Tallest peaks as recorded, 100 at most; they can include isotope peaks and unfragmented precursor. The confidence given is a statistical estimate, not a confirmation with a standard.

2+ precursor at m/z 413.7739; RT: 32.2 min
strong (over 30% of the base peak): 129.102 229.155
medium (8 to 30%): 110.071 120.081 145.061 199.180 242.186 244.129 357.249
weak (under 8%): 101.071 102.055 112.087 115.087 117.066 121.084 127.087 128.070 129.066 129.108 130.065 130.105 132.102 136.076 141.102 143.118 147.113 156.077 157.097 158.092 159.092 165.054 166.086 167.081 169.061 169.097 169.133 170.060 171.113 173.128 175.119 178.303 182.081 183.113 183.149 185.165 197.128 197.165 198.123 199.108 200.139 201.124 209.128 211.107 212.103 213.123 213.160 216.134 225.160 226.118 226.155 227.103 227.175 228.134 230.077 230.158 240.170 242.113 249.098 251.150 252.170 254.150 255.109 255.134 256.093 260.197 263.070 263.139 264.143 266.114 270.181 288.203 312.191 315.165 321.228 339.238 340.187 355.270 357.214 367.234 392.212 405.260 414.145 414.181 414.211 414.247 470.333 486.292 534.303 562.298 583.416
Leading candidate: KDLLPLK, fair, 75%
Annotation: 129.10 -> y1-H2O; 130.11 -> y1-H2O isotope; 147.11 -> y1; 216.13 -> a2; 226.12 -> b2-H2O; 227.10 -> b2-NH3; 242.19 -> y2-H2O; 244.13 -> b2; 260.20 -> y2; 339.24 -> y3-H2O; 340.19 -> b3-NH3; 357.21 -> b3; 357.25 -> y3; 405.26 -> p-NH3++; 470.33 -> y4; 583.42 -> y5

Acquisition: This sample is of Scylla paramamosain origin. The digesting enzyme was trypsin. The spectra come from Orbitrap Fusion Lumos, and fragmentation was by HCD.